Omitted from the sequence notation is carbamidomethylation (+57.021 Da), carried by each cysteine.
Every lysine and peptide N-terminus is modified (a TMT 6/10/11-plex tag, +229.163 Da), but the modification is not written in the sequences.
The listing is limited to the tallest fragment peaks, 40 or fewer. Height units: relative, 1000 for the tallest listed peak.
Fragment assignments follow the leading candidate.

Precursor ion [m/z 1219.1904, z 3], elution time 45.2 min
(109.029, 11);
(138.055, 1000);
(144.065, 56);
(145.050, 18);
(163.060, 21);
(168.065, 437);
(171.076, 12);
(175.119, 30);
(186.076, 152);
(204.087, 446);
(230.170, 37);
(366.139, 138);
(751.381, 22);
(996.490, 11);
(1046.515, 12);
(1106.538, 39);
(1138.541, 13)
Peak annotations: -
Candidate peptides: no peptide assigned

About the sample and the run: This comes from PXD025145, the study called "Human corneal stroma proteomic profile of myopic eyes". This one is from Homo sapiens. Conditions of this sample: run type: fraction series; material: corneal stroma tissue (surgical lenticule); clinical group: myopia; tmt channels: low myopia (3 pools) and high myopia (3 pools); fraction: fraction 5. For digestion, trypsin was used. Instrument = Q Exactive; fragmentation = HCD.